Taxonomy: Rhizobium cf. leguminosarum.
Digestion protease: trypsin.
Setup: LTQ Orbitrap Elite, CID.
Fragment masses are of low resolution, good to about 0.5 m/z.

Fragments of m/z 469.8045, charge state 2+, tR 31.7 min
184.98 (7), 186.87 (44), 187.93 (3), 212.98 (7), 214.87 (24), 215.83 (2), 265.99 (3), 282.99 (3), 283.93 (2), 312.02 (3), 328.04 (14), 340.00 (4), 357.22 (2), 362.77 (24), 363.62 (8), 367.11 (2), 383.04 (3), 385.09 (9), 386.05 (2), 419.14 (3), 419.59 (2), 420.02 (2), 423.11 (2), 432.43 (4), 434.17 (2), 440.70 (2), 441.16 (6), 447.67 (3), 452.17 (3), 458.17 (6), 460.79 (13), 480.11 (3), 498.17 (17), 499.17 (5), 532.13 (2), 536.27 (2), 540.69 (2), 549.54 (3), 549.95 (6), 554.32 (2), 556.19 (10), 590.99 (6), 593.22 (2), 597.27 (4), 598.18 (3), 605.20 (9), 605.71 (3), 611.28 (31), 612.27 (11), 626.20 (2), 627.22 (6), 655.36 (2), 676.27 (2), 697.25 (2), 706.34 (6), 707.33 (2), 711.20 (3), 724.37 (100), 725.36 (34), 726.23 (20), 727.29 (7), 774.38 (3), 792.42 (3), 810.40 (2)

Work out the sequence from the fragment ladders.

Converting the precursor at m/z 469.8045 (2+) to neutral mass gives 937.594 Da.

y series, read from the C-terminus, starting from water plus a proton (19.018):
y(n) 385.09: +366.07 = a gap, not read here
y(n) 498.17: +113.08 = L/I
y(n) 611.28: +113.11 = L/I
y(n) 724.37: +113.09 = L/I
What remains between the final y ion and the whole peptide (MH+)? 214.23 = a gap, perhaps D + V, or L/I + T

b ions in order from the N-terminus, measured from a proton (1.007):
b2 214.87: +213.86 = a gap, perhaps D + V, or L/I + T
b3 328.04: +113.17 = L/I
b4 441.16: +113.12 = L/I
b5 554.32: +113.16 = L/I
b6 655.36: +101.04 = T
b7 792.42: +137.06 = H
Last b ion to MH+ minus water: 128.17 = K/Q

Putting the steps together: [213.86 Da]LLLTH(K/Q). This is not a full sequence. L is written for L/I.

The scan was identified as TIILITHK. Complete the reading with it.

213.86 Da is TI, whose residues add up to 214.132.
Calculated mass 937.596 Da; observed 937.594 Da.

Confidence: confident
What each peak is: 186.87 (a2); 214.87 (b2); 328.04 (b3); 362.77 (y6(2+)); 385.09 (y3); 386.05 (y3 iso1); 419.14 (y7(2+)); 441.16 (b4); 460.79 (prec-18(2+)); 480.11 (y4-18); 498.17 (y4); 499.17 (y4 iso1); 536.27 (b5-18); 554.32 (b5); 593.22 (y5-18); 611.28 (y5); 612.27 (y5 iso1); 655.36 (b6); 706.34 (y6-18); 724.37 (y6); 725.36 (y6 iso1); 774.38 (b7-18); 792.42 (b7)